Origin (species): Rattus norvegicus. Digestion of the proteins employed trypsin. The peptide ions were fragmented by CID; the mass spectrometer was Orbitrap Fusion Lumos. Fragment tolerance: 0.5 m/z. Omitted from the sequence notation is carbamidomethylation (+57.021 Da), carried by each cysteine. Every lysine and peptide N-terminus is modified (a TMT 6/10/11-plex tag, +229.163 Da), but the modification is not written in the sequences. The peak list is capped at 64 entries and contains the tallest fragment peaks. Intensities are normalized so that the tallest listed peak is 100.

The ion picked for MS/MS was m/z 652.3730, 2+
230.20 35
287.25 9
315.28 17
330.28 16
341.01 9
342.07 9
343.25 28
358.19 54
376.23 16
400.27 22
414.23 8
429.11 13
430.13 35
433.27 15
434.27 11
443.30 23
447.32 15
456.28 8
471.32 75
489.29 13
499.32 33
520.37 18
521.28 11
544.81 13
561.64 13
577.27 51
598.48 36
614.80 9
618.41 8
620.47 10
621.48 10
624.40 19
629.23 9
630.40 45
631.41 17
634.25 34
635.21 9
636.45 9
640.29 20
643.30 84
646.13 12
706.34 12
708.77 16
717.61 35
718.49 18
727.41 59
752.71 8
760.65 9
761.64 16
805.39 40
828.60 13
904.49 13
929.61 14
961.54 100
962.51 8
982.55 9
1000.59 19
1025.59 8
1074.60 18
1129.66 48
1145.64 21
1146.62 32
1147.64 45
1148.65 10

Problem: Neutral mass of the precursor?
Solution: Applying (m/z − 1.00728) × 2 yields 1302.731 Da.

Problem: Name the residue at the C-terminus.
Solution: Arginine (R).

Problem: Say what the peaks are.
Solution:
ion	m/z
y5	577.27
y6 +E	706.34
y7 +V	805.39
y8 +V	904.49
y9 +G	961.54
b1 +I	343.25
b2 +G	400.27
b3 +V	499.32
b4 +V	598.48
b5 +E	727.41
b6 +T	828.60
b7 +T	929.61
b8 +A	1000.59
b9 +E	1129.66
y3-NH3	358.19
b8-H2O	982.55
a1	315.28
a3	471.32
parent-H2O^2	643.30
y9 iso1	962.51

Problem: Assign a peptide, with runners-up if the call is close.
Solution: {"IGVVETTAER": "99%"}